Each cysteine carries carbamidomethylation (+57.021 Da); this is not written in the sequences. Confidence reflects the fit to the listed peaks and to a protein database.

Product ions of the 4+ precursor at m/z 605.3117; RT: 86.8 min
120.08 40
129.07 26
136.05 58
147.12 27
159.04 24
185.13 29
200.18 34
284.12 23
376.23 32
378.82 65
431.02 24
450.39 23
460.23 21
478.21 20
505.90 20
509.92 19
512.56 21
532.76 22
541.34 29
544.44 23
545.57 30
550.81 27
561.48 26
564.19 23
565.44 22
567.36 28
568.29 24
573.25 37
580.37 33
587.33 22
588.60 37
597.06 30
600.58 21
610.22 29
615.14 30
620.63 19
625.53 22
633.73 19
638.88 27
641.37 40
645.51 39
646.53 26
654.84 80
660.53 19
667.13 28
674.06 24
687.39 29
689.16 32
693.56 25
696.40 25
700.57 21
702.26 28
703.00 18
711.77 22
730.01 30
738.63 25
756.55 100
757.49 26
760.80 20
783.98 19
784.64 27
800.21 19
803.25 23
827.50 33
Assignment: [Carbamyl]-RKCDTLAEAGYLAVAPDLFHK
Estimated confidence: 70%
Other contenders: none of these 30%
Observed mass: 2417.218 Da
Fragment annotation:
- 120.08: immonium F
- 136.05: immonium Y
- 147.12: y1+
- 200.18: b1+
- 284.12: y2+
- 378.82: y6++
- 460.23: a3+
- 544.44: y4+
- 573.25: b10++
- 654.84: b11++
- 756.55: y6+
- 757.49: y6+ M+1
- 827.50: y7+

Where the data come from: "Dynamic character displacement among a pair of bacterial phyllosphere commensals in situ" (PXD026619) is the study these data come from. Species in the dataset: Rhizobium sp. Leaf68 and Sphingomonas sp. Leaf257. Peptides were produced with trypsin as the protease. Fragment spectra were generated by HCD and measured on Orbitrap Fusion. MS2 resolution: low (0.5 m/z tolerance).